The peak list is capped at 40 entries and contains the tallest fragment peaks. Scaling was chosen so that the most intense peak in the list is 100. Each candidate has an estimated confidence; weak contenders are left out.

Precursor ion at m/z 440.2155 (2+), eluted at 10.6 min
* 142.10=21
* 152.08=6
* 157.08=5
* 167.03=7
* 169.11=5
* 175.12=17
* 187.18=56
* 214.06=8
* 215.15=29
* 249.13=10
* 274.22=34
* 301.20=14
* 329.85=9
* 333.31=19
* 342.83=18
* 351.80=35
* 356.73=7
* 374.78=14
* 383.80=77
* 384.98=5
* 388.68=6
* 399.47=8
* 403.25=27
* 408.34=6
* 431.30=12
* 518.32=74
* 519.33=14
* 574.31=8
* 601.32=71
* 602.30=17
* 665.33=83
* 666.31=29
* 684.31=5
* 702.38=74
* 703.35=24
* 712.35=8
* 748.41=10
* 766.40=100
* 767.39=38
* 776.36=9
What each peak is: 175.12 is y1, 274.22 is y2, 403.25 is y3, 518.32 is y4, 665.33 is y5, 333.31 is y5²⁺, 766.40 is y6, 383.80 is y6²⁺, 215.15 is b2, 157.08 is y1-H2O, 748.41 is y6-H2O, 374.78 is y6-H2O²⁺, 187.18 is a2, 431.30 is p-H2O²⁺, 519.33 is y4 13C, 666.31 is y5 13C, 767.39 is y6 13C
Putative IDs:
#1 ITM(+15.99)DEVR | 99%
Modified residues: oxidation on M3 | Formula: C35H62N10O14S | Theoretical neutral mass: 878.4168 Da | Error: -0.4 ppm | Cleavages seen: 6 of 6 | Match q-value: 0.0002 | Protein: Large ribosomal subunit protein uL11 (rplK, B8I5B5) | Position in protein: 100-106 | Species: Ruminiclostridium cellulolyticum | Precursor neutral mass: 878.416 Da

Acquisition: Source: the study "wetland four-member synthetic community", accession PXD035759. A four-species synthetic wetland community (cellulolytic fermenter, sulfate reducer, hydrogenotrophic and acetoclastic methanogens) was grown on cellulose for 7 days, with or without daily sulfate addition, to study cross-feeding and the response to sulfate intrusion. Cell pellets lysed in SDS/DTT buffer at 60 °C, TCA/acetone precipitation, filter-aided sample preparation with Trypsin/LysC digestion; 2D-LC-MS/MS, label-free, on an Orbitrap instrument. Sample details: organism: Ruminiclostridium cellulolyticum + Desulfovibrio vulgaris + Methanospirillum hungatei + Methanosaeta concilii; strain: H10 + Hildenborough + JF-1 + GP6; material: cells (quad-culture cell pellet); medium: modified VM medium with 10 g/L cellulose. The proteins were cleaved with trypsin. The peptide ions were fragmented by HCD; the mass spectrometer was LTQ Orbitrap Elite. Expect fragment mass errors of up to 0.5 m/z.